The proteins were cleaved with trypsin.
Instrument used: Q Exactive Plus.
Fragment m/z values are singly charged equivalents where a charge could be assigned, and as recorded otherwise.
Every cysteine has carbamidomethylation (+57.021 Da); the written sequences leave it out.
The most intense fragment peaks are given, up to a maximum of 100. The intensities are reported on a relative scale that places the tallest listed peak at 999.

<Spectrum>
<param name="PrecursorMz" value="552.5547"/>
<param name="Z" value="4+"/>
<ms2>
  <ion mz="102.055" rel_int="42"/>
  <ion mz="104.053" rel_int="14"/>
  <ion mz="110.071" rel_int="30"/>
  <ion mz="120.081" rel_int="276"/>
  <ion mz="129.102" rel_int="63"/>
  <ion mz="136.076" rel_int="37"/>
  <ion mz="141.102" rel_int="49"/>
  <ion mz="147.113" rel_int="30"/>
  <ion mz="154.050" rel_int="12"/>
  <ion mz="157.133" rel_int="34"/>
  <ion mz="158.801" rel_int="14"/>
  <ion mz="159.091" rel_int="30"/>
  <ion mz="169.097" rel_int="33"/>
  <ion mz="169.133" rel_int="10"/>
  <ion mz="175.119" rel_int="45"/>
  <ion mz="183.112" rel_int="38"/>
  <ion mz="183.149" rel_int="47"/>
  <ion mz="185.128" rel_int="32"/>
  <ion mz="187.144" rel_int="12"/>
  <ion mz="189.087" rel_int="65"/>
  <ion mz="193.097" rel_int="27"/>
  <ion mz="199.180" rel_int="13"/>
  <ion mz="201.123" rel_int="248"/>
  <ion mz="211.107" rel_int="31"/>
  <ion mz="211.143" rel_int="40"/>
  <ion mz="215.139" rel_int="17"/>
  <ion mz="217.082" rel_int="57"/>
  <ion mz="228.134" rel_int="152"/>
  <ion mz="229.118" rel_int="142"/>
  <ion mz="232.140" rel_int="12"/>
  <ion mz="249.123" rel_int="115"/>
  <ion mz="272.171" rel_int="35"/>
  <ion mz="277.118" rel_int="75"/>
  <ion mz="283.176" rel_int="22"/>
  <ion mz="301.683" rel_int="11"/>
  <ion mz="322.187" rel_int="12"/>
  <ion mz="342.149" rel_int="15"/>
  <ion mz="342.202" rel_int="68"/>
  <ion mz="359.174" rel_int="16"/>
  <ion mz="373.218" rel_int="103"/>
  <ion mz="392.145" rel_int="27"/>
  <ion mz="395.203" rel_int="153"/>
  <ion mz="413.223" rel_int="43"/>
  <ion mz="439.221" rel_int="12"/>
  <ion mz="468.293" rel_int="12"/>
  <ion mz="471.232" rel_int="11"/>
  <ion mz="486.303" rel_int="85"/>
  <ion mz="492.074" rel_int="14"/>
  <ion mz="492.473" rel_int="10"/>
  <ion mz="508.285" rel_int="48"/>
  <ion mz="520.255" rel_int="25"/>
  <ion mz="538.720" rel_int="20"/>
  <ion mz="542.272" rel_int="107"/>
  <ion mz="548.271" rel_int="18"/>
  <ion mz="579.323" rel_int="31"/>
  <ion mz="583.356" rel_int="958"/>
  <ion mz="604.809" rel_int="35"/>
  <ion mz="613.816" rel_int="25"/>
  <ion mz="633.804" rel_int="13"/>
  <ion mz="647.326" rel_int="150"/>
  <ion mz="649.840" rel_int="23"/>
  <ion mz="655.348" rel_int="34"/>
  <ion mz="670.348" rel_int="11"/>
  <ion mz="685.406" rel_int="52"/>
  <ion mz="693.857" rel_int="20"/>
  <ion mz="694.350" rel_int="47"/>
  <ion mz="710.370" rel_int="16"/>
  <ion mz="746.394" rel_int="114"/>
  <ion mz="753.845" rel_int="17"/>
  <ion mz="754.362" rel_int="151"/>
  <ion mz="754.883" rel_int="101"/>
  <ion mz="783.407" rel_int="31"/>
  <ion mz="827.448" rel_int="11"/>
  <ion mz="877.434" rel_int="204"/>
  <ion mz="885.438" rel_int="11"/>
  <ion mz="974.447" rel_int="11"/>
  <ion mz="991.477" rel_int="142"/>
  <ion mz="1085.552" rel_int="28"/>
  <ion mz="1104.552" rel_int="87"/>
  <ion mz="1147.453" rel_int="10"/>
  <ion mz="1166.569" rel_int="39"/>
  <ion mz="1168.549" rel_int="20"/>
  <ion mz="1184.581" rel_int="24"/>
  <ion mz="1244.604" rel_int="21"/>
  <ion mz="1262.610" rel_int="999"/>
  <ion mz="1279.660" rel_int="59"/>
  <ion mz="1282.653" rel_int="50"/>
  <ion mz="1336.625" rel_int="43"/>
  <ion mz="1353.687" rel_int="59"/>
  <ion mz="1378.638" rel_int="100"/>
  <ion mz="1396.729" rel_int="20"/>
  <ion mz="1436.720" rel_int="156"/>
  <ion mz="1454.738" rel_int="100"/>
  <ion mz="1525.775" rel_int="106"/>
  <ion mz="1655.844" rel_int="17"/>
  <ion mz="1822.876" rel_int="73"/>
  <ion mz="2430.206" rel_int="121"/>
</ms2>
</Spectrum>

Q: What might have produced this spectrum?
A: DLLAEQQPHHLATAVPLTPR [very high]

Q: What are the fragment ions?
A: 102.055 is Imm-E; 110.071 is Imm-H; 175.119 is y1; 201.123 is a2; 211.107 is b2-H2O; 229.118 is b2; 272.171 is y2; 283.176 is y5-H2O 2+; 322.187 is int. HLA; 342.202 is b3; 373.218 is y3; 468.293 is y4-H2O; 486.303 is y4; 583.356 is y5; 754.883 is b14-NH3 2+; 877.434 is b8-H2O; 1282.653 is b11; 1353.687 is b12; 1436.720 is b13-H2O; 1454.738 is b13; 1525.775 is b14

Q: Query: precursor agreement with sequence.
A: theoretical_mz=552.5537; error=+1.7 ppm.